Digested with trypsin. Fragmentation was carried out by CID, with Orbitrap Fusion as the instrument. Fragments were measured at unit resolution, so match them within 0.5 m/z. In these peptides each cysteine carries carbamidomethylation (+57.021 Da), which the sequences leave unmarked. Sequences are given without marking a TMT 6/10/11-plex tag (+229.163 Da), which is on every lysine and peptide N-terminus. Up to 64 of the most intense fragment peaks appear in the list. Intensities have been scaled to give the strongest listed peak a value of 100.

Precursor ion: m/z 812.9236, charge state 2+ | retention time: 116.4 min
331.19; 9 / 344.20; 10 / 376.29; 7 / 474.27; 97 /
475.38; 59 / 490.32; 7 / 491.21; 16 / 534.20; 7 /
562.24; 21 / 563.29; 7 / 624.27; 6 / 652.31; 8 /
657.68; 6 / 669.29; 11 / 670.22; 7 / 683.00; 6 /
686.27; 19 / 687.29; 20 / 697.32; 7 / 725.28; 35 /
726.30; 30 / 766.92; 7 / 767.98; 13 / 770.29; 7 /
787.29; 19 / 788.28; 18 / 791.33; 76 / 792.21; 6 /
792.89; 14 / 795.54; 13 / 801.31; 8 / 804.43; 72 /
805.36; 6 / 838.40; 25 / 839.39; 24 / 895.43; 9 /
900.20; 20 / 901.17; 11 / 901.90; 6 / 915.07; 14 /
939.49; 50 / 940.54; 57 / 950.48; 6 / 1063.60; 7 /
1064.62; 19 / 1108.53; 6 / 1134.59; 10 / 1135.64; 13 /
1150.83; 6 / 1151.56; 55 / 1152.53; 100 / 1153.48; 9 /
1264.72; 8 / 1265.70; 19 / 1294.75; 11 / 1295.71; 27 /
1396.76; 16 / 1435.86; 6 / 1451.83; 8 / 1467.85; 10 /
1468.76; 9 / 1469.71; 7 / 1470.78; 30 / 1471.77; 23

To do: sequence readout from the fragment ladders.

The 2+ precursor at m/z 812.9236 corresponds to a neutral mass of 1623.833 Da.

y series, read from the C-terminus, starting from water plus a proton (19.018):
y(n) 474.27: +455.25 = residues not identified by this step
y(n) 686.27: +212.00 = a gap consistent with D + P, or L/I + V
y(n) 787.29: +101.02 = T
y(n) 1063.60: +276.31 = a gap consistent with E + F, or E + M(+15.99), or L/I + Y
y(n) 1134.59: +70.99 = A
y(n) 1294.75: +160.16 = C(+57.02)
From the last y ion up to MH+: 330.09 = T with the terminal +229.16

b ions in order from the N-terminus, measured from a proton (1.007):
b1 331.19: +330.18 = T with the terminal +229.16
b2 491.21: +160.02 = C(+57.02)
b3 562.24: +71.03 = A
b4 725.28: +163.04 = Y
b5 838.40: +113.12 = L/I
b6 939.49: +101.09 = T
b8 1151.56: +212.07 = a gap consistent with D + P, or L/I + V
b9 1264.72: +113.16 = L/I
The gap from the last b ion to the whole peptide (MH+, less water) is 342.11, which corresponds to a gap consistent with R + W

Together the steps give TCAYLT<gap 212.07>L<gap 342.11>, with each open stretch written as its mass. Read L as L or I.

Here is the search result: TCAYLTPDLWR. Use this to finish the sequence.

The gap of 212.07 is PD, calculated 212.080.
The gap of 342.11 is WR, calculated 342.180.
Total: 1623.828 Da calculated, 1623.833 Da from the precursor.

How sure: near certain
Fragment assignments: 331.19 [b(1)], 474.27 [y(3)], 491.21 [b(2)], 534.20 [a(3)], 562.24 [b(3)], 563.29 [b(3) 13C], 669.29 [y(5)-NH3], 686.27 [y(5)], 697.32 [a(4)], 725.28 [b(4)], 770.29 [y(6)-NH3], 787.29 [y(6)], 838.40 [b(5)], 939.49 [b(6)], 1063.60 [y(8)], 1134.59 [y(9)], 1151.56 [b(8)], 1264.72 [b(9)], 1294.75 [y(10)]